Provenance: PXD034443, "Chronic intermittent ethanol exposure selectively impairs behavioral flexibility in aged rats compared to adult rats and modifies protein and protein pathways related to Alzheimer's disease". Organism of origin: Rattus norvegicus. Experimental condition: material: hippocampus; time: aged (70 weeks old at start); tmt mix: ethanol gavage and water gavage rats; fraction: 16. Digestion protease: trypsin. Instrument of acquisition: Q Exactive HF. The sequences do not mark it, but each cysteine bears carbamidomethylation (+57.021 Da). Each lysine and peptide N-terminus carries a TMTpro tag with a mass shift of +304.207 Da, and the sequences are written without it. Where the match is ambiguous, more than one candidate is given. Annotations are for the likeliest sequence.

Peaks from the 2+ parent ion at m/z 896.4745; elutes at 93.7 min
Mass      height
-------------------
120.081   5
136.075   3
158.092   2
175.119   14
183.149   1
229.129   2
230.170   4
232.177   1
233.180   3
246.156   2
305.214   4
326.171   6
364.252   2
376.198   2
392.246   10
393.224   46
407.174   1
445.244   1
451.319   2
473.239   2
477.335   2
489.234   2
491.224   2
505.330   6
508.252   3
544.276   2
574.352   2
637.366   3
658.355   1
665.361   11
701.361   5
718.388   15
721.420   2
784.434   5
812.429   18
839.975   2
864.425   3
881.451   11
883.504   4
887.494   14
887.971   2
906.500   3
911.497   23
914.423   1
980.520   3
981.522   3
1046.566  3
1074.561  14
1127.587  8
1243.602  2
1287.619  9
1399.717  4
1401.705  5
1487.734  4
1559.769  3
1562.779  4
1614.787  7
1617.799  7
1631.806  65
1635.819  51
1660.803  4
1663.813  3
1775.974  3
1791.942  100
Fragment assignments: {"y1 +R": 175.119, "y2 +A": 246.156, "y3 +F": 393.224, "y4 +D": 508.252, "y6 +PL": 718.388, "y7 +Y": 881.451, "y8 +V": 980.520, "y9 +F": 1127.587, "y10 +C": 1287.619, "b1 +S": 392.246, "b2 +L": 505.330, "b3 +C": 665.361, "b4 +F": 812.429, "b5 +V": 911.497, "b6 +Y": 1074.561, "b9 +PLD": 1399.717, "y1-NH3": 158.092, "y2-NH3": 229.129, "y3-NH3": 376.198, "y4-NH3": 491.224, "y6-NH3": 701.361, "y7-NH3": 864.425, "a1": 364.252, "a2": 477.335, "a3": 637.366, "a4": 784.434, "a5": 883.504, "a6": 1046.566, "precursor": 1791.942, "internal-PLD": 326.171, "internal-CFV": 407.174, "internal-PLDF": 473.239, "internal-YPLD": 489.234, "internal-PLDFA": 544.276, "imm(F)": 120.081, "imm(Y)": 136.075, "cleaved tag": 305.214, "y8 isotope": 981.522}
Proposed peptide: SLCFVYPLDFAR 0.99
Formula: C78[13C]7H127N17[15N]2O21S | Precursor error: -0.3 ppm | Matched intensity: 65% | Bond coverage: 10 of 11 | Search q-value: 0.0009 | Precursor neutral mass: 1790.934 Da